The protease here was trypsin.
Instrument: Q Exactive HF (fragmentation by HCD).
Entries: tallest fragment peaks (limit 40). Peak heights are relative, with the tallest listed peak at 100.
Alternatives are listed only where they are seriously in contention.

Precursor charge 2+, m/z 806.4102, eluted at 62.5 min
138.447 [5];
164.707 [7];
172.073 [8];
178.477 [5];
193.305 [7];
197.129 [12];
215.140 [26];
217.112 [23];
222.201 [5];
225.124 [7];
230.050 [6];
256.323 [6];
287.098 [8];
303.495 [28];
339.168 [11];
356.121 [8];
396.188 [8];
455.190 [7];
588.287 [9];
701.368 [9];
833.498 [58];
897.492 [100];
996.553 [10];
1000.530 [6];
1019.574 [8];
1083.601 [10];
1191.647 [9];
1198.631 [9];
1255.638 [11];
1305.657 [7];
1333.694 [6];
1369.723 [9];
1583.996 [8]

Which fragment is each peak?
897.492 (y7); 833.498 (y7-CH4SO); 215.140 (a2); 197.129 (internal-VP); 339.168 (b3-H2O); 1255.638 (y11); 996.553 (y8); 1083.601 (y9); 1191.647 (y11-CH4SO); 588.287 (y4); 1198.631 (y10); 701.368 (y5); 172.073 (internal-NG); 396.188 (b4-H2O); 287.098 (internal-NGD); 225.124 (b2-H2O)

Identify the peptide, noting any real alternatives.
EINGDSVPVLM(+15.99)FFK (prob. 0.99)

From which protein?
Translationally-controlled tumor protein homolog (Tctp, Q9VGS2), residues 151 to 164; the same sequence is also encoded elsewhere (other genes: 1).

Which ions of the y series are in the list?
y4, y5, y7, y8, y9, y10 and y11.